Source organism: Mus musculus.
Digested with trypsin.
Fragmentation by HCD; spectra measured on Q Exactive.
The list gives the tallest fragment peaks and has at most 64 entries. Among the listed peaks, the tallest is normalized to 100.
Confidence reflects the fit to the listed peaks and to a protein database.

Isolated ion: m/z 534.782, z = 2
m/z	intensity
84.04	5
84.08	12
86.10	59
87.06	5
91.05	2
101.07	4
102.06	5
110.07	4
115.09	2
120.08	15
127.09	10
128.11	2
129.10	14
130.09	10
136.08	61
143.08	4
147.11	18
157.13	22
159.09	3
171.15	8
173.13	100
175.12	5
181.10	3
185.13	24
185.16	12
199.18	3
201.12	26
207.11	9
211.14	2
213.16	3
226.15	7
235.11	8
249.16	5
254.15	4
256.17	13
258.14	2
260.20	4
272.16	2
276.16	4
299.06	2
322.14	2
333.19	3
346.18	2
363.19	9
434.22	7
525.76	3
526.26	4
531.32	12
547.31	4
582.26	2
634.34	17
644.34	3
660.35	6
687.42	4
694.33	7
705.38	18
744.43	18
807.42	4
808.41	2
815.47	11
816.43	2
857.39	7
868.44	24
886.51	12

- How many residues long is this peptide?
  Peptide length = 10 residues.

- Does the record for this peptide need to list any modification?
  Nope.

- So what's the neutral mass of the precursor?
  The neutral mass is 1067.549 Da, from (m/z − 1.00728) × 2.

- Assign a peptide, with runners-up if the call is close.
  {"SLYASLASEK": "99%"}

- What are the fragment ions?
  {"imm. E-H2O": 84.04, "imm. K-NH3": 84.08, "imm. L/I": 86.10, "imm. E": 102.06, "y1-H2O": 129.10, "y1-NH3": 130.09, "imm. Y": 136.08, "y1": 147.11, "internal-LA-CO": 157.13, "a2": 173.13, "internal-LA": 185.13, "b2": 201.12, "internal-YA-CO": 207.11, "internal-YA": 235.11, "internal-ASL-H2O": 254.15, "y2-H2O": 258.14, "internal-ASL": 272.16, "y2": 276.16, "internal-YAS": 322.14, "b3-H2O": 346.18, "y3": 363.19, "y4": 434.22, "y5": 547.31, "y6": 634.34, "y7": 705.38, "y8": 868.44}

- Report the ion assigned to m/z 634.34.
  You are looking at y6 at m/z 634.34, which corresponds to the last 6 residues (SLASEK), charge 1+.